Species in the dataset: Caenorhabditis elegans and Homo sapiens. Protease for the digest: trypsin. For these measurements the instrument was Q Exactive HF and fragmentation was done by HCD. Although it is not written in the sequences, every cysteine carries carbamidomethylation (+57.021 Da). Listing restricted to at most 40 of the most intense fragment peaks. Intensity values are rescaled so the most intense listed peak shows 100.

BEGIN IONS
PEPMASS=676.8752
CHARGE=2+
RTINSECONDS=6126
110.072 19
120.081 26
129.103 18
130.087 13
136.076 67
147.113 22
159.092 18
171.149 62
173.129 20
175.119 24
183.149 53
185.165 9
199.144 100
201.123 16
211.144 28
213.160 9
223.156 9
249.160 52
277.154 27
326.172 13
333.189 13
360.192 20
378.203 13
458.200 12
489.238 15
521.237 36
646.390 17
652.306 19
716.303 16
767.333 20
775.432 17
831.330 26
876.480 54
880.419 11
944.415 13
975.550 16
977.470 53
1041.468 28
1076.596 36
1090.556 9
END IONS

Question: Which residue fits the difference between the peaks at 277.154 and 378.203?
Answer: The gap equals 101.049 and corresponds to threonine (T), which has a residue mass of 101.048.

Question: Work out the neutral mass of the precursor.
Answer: The neutral mass is 1351.736 Da, from (m/z − 1.00728) × 2.

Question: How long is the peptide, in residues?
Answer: A total of 12 residues.

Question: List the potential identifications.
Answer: LYTVTETLVASR
ID confidence: very high
Could also be: n/a

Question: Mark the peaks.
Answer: 136.076 imm. Y; 175.119 y1; 249.160 a2; 277.154 b2; 333.189 y3; 360.192 b3-H2O; 378.203 b3; 646.390 y6; 775.432 y7; 876.480 y8; 975.550 y9; 1076.596 y10